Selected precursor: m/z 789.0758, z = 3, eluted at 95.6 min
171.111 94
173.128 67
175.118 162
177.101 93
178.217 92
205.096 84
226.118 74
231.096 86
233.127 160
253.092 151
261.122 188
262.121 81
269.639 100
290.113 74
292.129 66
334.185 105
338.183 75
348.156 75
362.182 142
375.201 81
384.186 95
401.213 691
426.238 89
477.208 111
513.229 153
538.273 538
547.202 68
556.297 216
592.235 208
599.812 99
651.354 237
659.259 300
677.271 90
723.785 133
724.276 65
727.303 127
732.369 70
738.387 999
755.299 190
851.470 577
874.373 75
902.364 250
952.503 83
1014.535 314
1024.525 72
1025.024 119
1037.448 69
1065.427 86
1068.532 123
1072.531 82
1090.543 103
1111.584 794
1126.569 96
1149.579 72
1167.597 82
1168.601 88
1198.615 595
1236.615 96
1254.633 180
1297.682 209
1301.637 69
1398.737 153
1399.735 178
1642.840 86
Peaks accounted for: 175.118 y1, 401.213 y3, 538.273 y4, 269.639 y4^2, 651.354 y5, 738.387 y6, 851.470 y7, 426.238 y7^2, 1014.535 y8, 1111.584 y9, 556.297 y9^2, 1198.615 y10, 599.812 y10^2, 1297.682 y11, 1398.737 y12, 952.503 y16^2, 1024.525 y18^2, 732.369 y19^3, 1126.569 y20^2, 171.111 b2, 375.201 b4, 1068.532 b10, 1167.597 b11, 1254.633 b12, 384.186 y3-17, 261.122 y4-17^2, 1149.579 b11-18, 1236.615 b12-18, 177.101 internal-GF-28, 205.096 internal-GF, 292.129 internal-FGS, 338.183 internal-SIH, 348.156 internal-SPY, 1025.024 y18^2 M+1, 1168.601 b11 M+1, 1399.735 y12 M+1
Possible sequences:
- LGFGSYVDKTVSPYISIHPER (very strong)
Modifications: none; Monoisotopic mass: 2364.2114 Da; Precursor error: -2.5 ppm; Backbone bonds with an ion: 16 of 20; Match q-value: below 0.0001; Taxon: Homo sapiens; Measured neutral mass: 2364.206 Da

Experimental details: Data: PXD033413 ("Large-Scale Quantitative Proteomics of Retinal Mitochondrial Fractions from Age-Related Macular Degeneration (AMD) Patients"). The origin of the sample is Homo sapiens. Recorded for this sample: material: retinal pigment epithelium, organelle-enriched fraction; clinical group: no AMD (Minnesota Grading System stage 1). The proteins underwent trypsin digestion. The experiment used Orbitrap Fusion Lumos as its mass spectrometer.